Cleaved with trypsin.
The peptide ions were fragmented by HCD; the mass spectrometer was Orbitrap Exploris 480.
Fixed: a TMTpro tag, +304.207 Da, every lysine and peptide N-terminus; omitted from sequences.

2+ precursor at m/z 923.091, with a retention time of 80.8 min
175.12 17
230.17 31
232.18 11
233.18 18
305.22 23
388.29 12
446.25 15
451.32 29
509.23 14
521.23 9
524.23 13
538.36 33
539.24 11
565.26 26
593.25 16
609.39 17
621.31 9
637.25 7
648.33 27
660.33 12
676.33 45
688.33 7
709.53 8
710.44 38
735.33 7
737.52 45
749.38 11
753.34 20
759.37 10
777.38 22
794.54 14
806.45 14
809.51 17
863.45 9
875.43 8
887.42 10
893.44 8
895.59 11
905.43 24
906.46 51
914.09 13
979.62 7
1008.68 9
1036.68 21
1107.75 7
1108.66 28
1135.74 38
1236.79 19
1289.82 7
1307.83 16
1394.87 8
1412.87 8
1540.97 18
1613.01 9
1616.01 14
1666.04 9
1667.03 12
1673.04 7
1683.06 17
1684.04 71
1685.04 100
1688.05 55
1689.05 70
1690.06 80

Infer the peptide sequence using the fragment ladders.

Precursor record: m/z 923.091 | charge 2+ | neutral mass 1844.167 Da.

y ladder as read from the C-terminus, with water plus a proton (19.018) as the base:
y1 451.32: +432.30 = K(+304.21)
y2 538.36: +87.04 = S
y3 609.39: +71.03 = A
y4 710.44: +101.05 = T
y5 809.51: +99.07 = V
y? 1108.66: +299.15 = maybe L/I + W; order not shown
Remainder from the last y ion to MH+: 736.51 = K(+304.21) with the terminal +304.21

b fragments, read from the N-terminus, starting with one proton (1.007):
b1 737.52: +736.51 = K(+304.21) with the terminal +304.21
b2 794.54: +57.02 = G
b4 1036.68: +242.14 = maybe E + L/I; order not shown
b5 1135.74: +99.06 = V
b6 1236.79: +101.05 = T
b7 1307.83: +71.04 = A
b8 1394.87: +87.04 = S
Mass difference, last b ion to MH+ minus H2O: 432.29 = K(+304.21)

From these steps alone: KG<gap 242.14>VTASK.

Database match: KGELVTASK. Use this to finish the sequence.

242.14: EL, 242.127 by calculation
The peptide's calculated mass is 1844.155 Da.

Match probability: 0.99
Fragment assignments: 305.22 is cleaved tag, 451.32 is y1, 538.36 is y2, 609.39 is y3, 709.53 is a1, 710.44 is y4, 737.52 is b1, 794.54 is b2, 809.51 is y5, 895.59 is a3, 914.09 is p-H2O++, 1008.68 is a4, 1036.68 is b4, 1107.75 is a5, 1108.66 is y8, 1135.74 is b5, 1236.79 is b6, 1289.82 is b7-H2O, 1307.83 is b7, 1394.87 is b8